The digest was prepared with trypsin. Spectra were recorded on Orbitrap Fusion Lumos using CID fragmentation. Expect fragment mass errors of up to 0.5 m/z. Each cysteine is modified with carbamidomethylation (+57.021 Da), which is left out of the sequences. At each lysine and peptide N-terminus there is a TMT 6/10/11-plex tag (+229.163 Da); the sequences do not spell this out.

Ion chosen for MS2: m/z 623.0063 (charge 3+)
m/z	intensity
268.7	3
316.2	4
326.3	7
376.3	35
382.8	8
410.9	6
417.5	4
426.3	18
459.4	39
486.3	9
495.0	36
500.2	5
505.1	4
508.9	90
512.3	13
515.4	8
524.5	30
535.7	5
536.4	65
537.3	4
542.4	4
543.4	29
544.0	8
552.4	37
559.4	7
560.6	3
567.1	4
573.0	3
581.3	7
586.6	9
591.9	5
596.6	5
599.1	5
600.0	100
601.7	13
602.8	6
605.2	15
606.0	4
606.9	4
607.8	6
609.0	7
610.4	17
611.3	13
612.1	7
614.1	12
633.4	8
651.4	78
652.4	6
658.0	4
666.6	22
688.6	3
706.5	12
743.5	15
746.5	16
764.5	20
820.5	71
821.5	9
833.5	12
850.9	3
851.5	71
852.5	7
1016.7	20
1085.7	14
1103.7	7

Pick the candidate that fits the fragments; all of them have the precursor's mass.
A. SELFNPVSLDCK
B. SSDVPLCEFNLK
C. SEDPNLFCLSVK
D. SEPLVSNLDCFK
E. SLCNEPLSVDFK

It is A, SELFNPVSLDCK. Looking at matched b and y ions, we get 16 for A, 1 for B, 3 for C, 3 for D and 2 for E.

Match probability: 0.99
Ions assigned: 376.3 y(1) +K, 536.4 y(2) +C, 268.7 y(2)++, 651.4 y(3) +D, 326.3 y(3)++, 764.5 y(4) +L, 382.8 y(4)++, 851.5 y(5) +S, 426.3 y(5)++, 524.5 y(7)++ +PV, 581.3 y(8)++ +N, 559.4 b(3) +SEL, 706.5 b(4) +F, 820.5 b(5) +N, 459.4 b(6)++ +P, 1016.7 b(7) +V, 508.9 b(7)++, 1103.7 b(8) +S, 552.4 b(8)++, 609.0 b(9)++ +L, 666.6 b(10)++ +D, 633.4 y(3)-H2O, 833.5 y(5)-H2O, 515.4 y(7)-H2O++, 1085.7 b(8)-H2O, 543.4 b(8)-H2O++, 600.0 b(9)-H2O++, 746.5 b(11)++ or y(4)-H2O, 537.3 y(2) isotope, 652.4 y(3) isotope, 821.5 b(5) isotope, 852.5 y(5) isotope